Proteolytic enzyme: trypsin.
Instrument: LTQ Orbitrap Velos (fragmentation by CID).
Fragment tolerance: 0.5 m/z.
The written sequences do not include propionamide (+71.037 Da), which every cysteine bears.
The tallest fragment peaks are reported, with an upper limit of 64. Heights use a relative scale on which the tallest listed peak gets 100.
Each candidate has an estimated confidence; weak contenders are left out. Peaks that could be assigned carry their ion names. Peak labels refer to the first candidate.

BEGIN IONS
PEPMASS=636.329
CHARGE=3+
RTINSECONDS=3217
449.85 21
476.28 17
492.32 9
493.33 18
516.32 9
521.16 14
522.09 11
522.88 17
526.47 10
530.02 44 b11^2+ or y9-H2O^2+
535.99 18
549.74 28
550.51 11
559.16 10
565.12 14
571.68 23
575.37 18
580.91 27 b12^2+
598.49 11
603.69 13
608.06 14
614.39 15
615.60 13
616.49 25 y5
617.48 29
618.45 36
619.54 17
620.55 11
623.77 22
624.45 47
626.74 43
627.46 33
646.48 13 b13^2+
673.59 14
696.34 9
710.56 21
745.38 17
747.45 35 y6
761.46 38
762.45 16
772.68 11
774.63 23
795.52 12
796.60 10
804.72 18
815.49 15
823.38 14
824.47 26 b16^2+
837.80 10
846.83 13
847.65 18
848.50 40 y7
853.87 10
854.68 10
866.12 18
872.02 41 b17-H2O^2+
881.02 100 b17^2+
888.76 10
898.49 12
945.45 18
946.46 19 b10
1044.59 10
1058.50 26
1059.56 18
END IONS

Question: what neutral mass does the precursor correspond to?
That works out to 1905.965 Da: (m/z − 1.00728) × 3.

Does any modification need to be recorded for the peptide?
Modifications to report: none.

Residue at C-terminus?
Lysine, i.e. K.

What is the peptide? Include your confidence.
GTGDKTTIGDLTMEQVLK [99%]